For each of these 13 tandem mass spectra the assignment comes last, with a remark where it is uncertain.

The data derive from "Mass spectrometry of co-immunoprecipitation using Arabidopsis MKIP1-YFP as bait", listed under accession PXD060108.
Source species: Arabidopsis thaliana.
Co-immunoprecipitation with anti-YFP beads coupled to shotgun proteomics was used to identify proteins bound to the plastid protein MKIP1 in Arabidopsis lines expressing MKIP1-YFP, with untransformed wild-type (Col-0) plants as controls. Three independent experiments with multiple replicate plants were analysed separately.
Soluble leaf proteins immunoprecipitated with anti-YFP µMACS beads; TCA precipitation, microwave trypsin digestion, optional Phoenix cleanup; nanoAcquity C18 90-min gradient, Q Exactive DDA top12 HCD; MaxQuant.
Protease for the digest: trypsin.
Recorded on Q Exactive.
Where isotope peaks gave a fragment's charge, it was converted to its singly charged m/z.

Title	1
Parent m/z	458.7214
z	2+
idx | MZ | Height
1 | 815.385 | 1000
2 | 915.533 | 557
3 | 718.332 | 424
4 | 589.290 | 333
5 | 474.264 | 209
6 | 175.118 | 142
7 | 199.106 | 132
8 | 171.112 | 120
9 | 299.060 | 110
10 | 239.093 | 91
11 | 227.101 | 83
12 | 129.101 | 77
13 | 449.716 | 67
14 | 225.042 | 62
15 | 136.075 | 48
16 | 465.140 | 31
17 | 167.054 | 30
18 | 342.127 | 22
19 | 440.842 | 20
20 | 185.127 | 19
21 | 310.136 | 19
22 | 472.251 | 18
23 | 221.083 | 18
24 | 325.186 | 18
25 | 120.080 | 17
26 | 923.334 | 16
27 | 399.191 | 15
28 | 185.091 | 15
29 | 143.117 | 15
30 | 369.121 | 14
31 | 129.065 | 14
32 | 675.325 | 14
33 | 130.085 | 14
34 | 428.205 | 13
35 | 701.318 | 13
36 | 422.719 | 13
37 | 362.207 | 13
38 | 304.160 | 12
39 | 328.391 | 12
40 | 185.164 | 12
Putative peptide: TPEDGIER (very high)
Fragment annotation: 175.118 = y1+, 304.160 = y2+, 474.264 = y4+, 589.290 = y5+, 718.332 = y6+, 815.385 = y7+, 199.106 = b2+, 399.191 = y7-H2O++, 310.136 = b3-H2O+, 171.112 = a2+, 449.716 = precursor-H2O++, 227.101 = internal PE, 342.127 = internal PED

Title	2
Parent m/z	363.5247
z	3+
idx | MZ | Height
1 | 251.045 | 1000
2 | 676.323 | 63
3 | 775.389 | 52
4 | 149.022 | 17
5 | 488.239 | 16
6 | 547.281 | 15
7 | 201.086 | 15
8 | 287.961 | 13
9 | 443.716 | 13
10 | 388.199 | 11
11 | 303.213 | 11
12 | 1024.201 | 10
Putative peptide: IAEVEDEKR (high)
Fragment annotation: 303.213 = y2+, 547.281 = y4+, 676.323 = y5+, 775.389 = y6+, 388.199 = y6++, 488.239 = y8++, 443.716 = y7-H2O++

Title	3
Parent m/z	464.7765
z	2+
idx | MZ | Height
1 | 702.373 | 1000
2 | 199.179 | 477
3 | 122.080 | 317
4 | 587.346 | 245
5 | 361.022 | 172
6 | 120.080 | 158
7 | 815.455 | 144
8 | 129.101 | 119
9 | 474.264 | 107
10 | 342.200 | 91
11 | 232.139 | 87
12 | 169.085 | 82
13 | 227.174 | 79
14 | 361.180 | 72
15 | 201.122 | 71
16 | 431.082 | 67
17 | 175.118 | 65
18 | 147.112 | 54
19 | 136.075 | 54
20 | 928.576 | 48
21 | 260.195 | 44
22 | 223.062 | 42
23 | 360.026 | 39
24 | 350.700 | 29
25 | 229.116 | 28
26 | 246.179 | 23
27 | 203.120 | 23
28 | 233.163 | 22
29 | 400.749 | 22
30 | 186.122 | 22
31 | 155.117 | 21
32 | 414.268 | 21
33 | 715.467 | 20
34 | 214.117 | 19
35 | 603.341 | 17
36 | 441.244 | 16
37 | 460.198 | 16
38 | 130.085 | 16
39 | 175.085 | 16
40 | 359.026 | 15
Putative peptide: IIDLIEGR (very high)
Fragment annotation: 175.118 = y1+, 232.139 = y2+, 361.180 = y3+, 474.264 = y4+, 587.346 = y5+, 702.373 = y6+, 815.455 = y7+, 227.174 = b2+, 342.200 = b3+, 199.179 = a2+, 201.122 = internal ID-CO, 229.116 = internal ID

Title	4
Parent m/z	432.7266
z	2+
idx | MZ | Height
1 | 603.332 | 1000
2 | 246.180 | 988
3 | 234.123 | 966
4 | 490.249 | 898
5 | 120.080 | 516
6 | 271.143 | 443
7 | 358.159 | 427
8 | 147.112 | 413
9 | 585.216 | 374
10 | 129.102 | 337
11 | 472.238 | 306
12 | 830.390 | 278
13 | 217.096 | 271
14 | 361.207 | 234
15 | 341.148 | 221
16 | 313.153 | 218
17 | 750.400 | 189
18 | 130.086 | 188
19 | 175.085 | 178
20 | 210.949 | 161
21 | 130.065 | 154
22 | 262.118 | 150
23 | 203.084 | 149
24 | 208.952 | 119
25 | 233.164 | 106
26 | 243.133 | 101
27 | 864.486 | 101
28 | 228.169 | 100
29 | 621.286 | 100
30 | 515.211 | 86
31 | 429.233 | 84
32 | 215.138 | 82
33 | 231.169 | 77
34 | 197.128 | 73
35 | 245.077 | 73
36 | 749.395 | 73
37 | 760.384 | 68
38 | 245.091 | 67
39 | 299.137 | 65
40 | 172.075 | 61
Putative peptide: NFLEDVK (very high)
Fragment annotation: 147.112 = y1+, 246.180 = y2+, 361.207 = y3+, 490.249 = y4+, 603.332 = y5+, 750.400 = y6+, 262.118 = b2+, 129.102 = y1-H2O+, 130.086 = y1-NH3+, 228.169 = y2-H2O+, 472.238 = y4-H2O+, 245.091 = b2-NH3+, 234.123 = a2+, 215.138 = internal LE-CO, 243.133 = internal LE, 245.077 = internal ED, 358.159 = internal LED, 120.080 = immonium F

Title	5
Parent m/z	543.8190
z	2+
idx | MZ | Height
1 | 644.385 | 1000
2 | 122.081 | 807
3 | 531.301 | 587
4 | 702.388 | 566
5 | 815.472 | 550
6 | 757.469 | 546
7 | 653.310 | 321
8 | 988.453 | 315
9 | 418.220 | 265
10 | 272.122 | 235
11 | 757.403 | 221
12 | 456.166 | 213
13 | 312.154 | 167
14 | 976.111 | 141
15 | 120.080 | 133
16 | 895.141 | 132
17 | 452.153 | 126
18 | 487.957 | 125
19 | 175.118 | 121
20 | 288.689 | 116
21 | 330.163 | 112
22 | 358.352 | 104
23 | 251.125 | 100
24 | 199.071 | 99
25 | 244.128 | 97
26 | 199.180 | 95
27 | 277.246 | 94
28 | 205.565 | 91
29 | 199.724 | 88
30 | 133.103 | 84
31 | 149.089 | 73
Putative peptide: ESILLLGWR (very high)
Fragment annotation: 175.118 = y1+, 418.220 = y3+, 531.301 = y4+, 644.385 = y5+, 757.469 = y6+, 330.163 = b3+, 199.071 = b2-H2O+, 312.154 = b3-H2O+

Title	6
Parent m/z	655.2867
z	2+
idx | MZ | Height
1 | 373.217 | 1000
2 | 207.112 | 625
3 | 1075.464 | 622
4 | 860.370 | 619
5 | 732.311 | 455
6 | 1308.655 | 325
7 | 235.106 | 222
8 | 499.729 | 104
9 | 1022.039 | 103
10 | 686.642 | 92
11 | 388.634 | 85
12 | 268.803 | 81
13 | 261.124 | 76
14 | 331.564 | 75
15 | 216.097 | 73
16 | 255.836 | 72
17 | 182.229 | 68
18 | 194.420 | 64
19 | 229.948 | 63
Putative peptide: SFSQQEDDPTR (high)
Fragment annotation: 373.217 = y3+, 732.311 = y6+, 860.370 = y7+, 1075.464 = y9+, 235.106 = b2+, 207.112 = a2+, 216.097 = internal SQ

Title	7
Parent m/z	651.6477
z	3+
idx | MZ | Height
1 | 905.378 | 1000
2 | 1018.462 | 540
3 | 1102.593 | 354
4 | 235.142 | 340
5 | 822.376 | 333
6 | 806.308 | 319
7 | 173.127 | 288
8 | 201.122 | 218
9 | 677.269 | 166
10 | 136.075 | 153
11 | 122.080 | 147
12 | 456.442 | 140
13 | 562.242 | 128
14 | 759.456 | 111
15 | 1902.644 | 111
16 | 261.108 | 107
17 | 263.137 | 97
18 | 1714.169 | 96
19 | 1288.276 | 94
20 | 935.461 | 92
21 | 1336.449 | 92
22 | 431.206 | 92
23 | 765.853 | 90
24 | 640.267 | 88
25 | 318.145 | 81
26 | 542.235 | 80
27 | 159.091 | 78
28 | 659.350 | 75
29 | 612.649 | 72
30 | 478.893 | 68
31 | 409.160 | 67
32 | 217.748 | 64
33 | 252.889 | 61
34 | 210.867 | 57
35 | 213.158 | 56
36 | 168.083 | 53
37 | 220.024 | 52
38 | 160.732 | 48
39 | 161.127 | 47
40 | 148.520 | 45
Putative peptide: YVEPFWIIVEDNDGEK (high)
Fragment annotation: 562.242 = y5+, 677.269 = y6+, 806.308 = y7+, 905.378 = y8+, 1018.462 = y9+, 263.137 = b2+, 822.376 = b6+, 935.461 = b7+, 235.142 = a2+, 213.158 = internal IV, 431.206 = internal PFW, 136.075 = immonium Y, 159.091 = immonium W

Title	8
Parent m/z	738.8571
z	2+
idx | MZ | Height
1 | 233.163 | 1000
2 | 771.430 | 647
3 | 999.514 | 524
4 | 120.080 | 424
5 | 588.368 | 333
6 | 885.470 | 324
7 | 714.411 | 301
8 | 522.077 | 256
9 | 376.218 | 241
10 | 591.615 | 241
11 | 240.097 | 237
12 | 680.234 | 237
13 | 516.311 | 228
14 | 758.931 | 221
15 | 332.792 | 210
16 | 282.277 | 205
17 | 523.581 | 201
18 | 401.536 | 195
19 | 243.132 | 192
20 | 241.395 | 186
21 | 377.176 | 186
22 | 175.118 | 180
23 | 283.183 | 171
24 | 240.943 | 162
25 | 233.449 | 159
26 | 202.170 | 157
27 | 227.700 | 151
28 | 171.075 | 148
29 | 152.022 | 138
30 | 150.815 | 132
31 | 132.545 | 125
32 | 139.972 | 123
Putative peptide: SGDFANNGPTLEVR (high)
Fragment annotation: 175.118 = y1+, 516.311 = y4+, 714.411 = y6+, 771.430 = y7+, 885.470 = y8+, 999.514 = y9+, 120.080 = immonium F

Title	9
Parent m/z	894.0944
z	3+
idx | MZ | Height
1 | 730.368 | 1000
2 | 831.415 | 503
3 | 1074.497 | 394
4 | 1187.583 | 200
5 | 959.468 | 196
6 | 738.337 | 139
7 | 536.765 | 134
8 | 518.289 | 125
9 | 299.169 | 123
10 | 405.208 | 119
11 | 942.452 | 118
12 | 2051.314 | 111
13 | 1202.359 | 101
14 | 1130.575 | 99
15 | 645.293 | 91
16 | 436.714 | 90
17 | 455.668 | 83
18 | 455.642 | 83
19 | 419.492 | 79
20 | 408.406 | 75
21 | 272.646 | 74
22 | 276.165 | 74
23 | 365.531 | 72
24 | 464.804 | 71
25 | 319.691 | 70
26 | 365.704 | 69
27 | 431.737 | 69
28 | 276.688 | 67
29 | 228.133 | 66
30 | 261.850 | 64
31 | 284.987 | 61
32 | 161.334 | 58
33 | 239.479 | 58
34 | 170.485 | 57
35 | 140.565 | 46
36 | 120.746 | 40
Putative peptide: QAVQSMVQQAMQYIDQTPDIETR (high)
Fragment annotation: 276.165 = y2+, 405.208 = y3+, 518.289 = y4+, 730.368 = y6+, 831.415 = y7+, 959.468 = y8+, 1074.497 = y9+, 1187.583 = y10+, 299.169 = b3+, 645.293 = b6+, 942.452 = y8-NH3+, 228.133 = internal VQ

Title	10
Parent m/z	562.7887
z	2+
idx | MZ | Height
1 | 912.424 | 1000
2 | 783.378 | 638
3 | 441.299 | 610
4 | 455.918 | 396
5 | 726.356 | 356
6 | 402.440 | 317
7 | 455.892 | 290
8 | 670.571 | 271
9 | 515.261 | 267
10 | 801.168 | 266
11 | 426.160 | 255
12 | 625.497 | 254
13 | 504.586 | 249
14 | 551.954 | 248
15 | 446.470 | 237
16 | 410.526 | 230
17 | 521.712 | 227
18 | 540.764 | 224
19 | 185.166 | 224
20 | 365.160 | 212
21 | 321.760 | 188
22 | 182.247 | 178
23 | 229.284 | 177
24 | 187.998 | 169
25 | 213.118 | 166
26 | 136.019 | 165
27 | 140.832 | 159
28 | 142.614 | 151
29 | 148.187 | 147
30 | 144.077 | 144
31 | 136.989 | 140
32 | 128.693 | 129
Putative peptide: LVEGPNPNER (high)
Fragment annotation: 515.261 = y4+, 726.356 = y6+, 783.378 = y7+, 912.424 = y8+, 185.166 = a2+

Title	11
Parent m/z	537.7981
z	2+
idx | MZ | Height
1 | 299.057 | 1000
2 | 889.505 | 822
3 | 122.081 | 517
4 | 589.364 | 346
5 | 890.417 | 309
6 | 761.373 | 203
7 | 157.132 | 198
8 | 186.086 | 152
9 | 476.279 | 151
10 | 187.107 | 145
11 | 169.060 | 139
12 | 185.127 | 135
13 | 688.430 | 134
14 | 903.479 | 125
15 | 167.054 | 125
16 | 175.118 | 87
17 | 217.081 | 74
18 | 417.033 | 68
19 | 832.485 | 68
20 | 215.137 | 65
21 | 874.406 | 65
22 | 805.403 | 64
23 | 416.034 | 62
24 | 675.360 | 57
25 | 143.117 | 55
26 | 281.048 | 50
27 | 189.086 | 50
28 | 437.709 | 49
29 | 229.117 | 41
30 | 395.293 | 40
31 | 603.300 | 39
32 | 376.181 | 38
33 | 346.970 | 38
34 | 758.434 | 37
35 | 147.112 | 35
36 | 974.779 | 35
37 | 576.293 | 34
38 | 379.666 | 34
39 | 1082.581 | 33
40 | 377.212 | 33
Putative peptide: GQGGSVIVTTR (very high)
Fragment annotation: 175.118 = y1+, 377.212 = y3+, 476.279 = y4+, 589.364 = y5+, 688.430 = y6+, 832.485 = y8+, 889.505 = y9+, 186.086 = b2+, 758.434 = y7-NH3+, 169.060 = b2-NH3+

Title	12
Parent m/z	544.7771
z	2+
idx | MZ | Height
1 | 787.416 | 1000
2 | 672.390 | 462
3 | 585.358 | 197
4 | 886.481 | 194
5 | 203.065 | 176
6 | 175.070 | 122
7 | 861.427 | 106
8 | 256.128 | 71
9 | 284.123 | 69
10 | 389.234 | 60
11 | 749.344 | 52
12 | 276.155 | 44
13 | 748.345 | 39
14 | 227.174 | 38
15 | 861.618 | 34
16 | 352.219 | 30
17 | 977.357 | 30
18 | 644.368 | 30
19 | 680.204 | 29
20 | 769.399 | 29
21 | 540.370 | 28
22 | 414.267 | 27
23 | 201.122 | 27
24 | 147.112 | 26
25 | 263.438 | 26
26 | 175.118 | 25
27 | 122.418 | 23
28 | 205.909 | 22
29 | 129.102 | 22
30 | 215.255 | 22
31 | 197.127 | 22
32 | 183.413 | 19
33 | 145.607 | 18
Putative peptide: DSVDSPVLEK (very high)
Fragment annotation: 147.112 = y1+, 276.155 = y2+, 389.234 = y3+, 585.358 = y5+, 672.390 = y6+, 787.416 = y7+, 886.481 = y8+, 203.065 = b2+, 129.102 = y1-H2O+, 769.399 = y7-H2O+, 284.123 = b3-H2O+, 175.070 = a2+, 197.127 = internal PV

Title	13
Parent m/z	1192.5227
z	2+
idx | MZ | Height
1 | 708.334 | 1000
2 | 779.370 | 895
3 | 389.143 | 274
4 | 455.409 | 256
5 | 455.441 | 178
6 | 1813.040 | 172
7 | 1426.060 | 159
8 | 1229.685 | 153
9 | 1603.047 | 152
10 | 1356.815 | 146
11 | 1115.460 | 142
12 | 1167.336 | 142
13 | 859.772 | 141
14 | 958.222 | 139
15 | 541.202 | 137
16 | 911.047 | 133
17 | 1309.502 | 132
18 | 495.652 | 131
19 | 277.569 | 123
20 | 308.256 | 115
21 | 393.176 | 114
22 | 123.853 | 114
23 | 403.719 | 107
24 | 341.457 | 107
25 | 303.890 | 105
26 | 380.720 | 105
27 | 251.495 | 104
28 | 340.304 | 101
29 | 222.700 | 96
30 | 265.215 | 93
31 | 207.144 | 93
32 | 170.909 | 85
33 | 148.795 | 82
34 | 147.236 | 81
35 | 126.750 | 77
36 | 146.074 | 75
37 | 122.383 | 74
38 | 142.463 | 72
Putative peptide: QYNLDNMMDGFYIAPAFMDK (low)
Fragment annotation: 393.176 = y3+, 708.334 = y6+, 779.370 = y7+, 389.143 = b3-NH3+